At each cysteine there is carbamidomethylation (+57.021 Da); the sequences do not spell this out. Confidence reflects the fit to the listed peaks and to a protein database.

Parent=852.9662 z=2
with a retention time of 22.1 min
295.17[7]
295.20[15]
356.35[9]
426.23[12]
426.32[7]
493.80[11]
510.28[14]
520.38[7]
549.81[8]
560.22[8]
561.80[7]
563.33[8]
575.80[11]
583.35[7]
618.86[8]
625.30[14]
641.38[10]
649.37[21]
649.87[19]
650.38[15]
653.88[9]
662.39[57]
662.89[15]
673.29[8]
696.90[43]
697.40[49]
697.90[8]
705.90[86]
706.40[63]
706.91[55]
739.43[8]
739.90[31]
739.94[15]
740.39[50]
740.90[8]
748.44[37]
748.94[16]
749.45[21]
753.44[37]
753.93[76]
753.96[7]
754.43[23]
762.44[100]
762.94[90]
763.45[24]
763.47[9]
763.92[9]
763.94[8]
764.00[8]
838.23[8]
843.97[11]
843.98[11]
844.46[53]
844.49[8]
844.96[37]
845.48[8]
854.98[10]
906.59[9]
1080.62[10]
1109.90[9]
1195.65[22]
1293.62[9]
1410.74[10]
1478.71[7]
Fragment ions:
- y2 +LY, 295.20
- y4 +QS, 510.28
- y6 +DD, 740.39
- y10 2+, 618.86
- y11 +G, 1293.62
- y13 +KG, 1478.71
- y13 2+, 739.90
- b8 2+, 426.23
- b11 +NDD, 1195.65
- b12 2+ +Q, 662.39
- b13 +S, 1410.74
- b13 2+, 705.90
- b14 2+ +L, 762.44
- y5 or b6, 625.30
- b10 or y9, 1080.62
- precursor-H2O 2+, 843.98
Peptide: LIKGGRIINDDQSLY [high]
Modified residues: none; Molecular formula: C75H125N21O24; Theoretical neutral mass: 1703.9206 Da; Error: -1.6 ppm; Matched intensity: 32%; Backbone bonds with an ion: 9 of 14; From protein: Dihydropyrimidinase-related protein 1 (CRMP1, Q14194)

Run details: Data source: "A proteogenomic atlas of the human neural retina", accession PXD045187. Species sampled: Homo sapiens. Experimental condition: material: neural retina; clinical group: healthy (no visual impairment). Proteolysis was carried out with chymotrypsin. MS used: timsTOF Pro 2. Fragment masses are of low resolution, good to about 0.5 m/z.